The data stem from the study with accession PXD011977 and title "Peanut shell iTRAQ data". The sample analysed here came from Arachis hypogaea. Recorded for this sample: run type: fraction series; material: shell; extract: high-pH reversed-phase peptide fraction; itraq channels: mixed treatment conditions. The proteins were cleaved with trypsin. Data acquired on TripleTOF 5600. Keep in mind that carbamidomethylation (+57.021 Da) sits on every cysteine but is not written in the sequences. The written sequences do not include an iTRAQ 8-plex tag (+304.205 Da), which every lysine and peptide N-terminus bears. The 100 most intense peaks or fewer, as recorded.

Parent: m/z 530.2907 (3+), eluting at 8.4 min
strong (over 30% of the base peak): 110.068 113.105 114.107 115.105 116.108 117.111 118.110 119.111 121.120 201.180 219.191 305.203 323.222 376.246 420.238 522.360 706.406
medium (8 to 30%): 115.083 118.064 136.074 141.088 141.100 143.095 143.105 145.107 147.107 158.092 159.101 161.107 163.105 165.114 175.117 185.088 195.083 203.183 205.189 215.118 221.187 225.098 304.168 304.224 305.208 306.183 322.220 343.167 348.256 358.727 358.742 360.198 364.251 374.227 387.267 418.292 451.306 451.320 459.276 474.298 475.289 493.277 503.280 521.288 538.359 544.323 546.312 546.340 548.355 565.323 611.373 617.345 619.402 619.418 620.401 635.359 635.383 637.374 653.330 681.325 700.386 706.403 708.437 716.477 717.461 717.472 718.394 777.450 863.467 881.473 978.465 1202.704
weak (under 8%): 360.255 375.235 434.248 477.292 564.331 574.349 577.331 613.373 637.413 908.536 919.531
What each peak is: imm. H 110.068, reporter 113.105, reporter 114.107, reporter 115.105, reporter 116.108, reporter 117.111, reporter 118.110, reporter 119.111, reporter 121.120, y1-NH3 158.092, y1 175.117, y5++ 306.183, y3 387.267, b1 420.238, y4 474.298, b2-H2O 503.280, b2 521.288, y5 611.373, a3 653.330, b3 681.325, y8 908.536, b6 978.465
Top hit: DTCPTVHSIVR (90%)
Modifications: only the fixed ones | Molecular formula: C60[13C]7H113N20[15N]O21S | Bond coverage: 7 of 10 | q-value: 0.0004 | Protein match: peroxidase (Ahy_A04g020868, A0A445DIV1)